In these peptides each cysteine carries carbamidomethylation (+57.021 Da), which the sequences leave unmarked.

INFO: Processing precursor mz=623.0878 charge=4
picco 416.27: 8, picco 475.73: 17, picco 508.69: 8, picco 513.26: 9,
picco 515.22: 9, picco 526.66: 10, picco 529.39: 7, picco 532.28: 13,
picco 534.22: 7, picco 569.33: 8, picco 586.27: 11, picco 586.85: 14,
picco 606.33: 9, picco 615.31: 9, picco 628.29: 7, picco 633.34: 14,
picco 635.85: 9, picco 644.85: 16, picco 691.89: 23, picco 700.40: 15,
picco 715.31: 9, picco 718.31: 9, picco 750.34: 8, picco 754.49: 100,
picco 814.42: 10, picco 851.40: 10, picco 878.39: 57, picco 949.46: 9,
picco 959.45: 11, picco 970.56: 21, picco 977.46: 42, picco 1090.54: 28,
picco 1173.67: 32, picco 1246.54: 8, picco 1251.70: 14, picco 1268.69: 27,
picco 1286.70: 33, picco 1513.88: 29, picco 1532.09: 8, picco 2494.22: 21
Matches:
#1 YKDGGIDEVLINTTTDPQLLKR | highly likely, 90%
Theoretical neutral mass: 2488.3173 Da
Cleavages seen: 7 of 21
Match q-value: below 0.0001
Measured neutral mass: 2488.322 Da
Stretches of unproven order: Y1-E8, N12-T14, T15-D16, P17-Q18, L19-R22
Assignments:
529.39 y4
691.89 y12-NH3++
700.40 y12++
754.49 y6
878.39 b8
949.46 a9
959.45 b9-H2O
970.56 y8
977.46 b9
1090.54 b10
1268.69 y11-H2O
1286.70 y11

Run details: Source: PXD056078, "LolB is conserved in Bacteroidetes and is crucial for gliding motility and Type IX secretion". Taxonomy: Flavobacterium johnsoniae. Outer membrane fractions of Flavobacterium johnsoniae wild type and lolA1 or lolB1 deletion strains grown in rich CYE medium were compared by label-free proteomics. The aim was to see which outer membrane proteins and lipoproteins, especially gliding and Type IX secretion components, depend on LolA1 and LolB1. Peptides were produced with trypsin as the protease. The instrument was timsTOF Pro.